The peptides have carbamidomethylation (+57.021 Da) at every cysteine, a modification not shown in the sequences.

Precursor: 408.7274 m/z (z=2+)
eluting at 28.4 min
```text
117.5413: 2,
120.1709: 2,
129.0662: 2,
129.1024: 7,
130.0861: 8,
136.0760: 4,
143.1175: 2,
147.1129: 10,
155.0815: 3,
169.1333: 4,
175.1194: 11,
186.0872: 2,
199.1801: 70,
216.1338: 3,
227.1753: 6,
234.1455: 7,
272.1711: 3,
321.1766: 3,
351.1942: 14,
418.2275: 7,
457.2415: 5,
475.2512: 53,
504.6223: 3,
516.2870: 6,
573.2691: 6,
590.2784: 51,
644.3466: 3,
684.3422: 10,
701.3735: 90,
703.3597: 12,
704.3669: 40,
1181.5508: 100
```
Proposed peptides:
  IIDGPSSK - confident, 99%
PTMs: none
Elemental formula: C35H61N9O13
Explained intensity: 45%
Source protein: Glyceraldehyde-3-phosphate dehydrogenase (Gapdh3, Q7JY07)
Measured neutral mass: 815.440 Da
Fragment annotation:
```text
117.5413: 2 "?",
120.1709: 2 "?",
129.0662: 2 "?",
129.1024: 7 "y1-H2O",
130.0861: 8 "y1-NH3",
136.0760: 4 "?",
143.1175: 2 "?",
147.1129: 10 "y1",
155.0815: 3 "int(GP)",
169.1333: 4 "?",
175.1194: 11 "?",
186.0872: 2 "?",
199.1801: 70 "a2",
216.1338: 3 "y2-H2O",
227.1753: 6 "b2",
234.1455: 7 "y2",
272.1711: 3 "?",
321.1766: 3 "y3",
351.1942: 14 "?",
418.2275: 7 "y4",
457.2415: 5 "y5-H2O",
475.2512: 53 "y5",
504.6223: 3 "?",
516.2870: 6 "?",
573.2691: 6 "?",
590.2784: 51 "y6",
644.3466: 3 "?",
684.3422: 10 "?",
701.3735: 90 "?",
703.3597: 12 "y7",
704.3669: 40 "?",
1181.5508: 100 "?"
```

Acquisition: Sample organism: Drosophila melanogaster. Experimental condition: strain: w1118; material: sperm from seminal vesicles; time: 7 days old; medium: cornmeal medium. Digestion enzyme: trypsin. Instrument of acquisition: Q Exactive.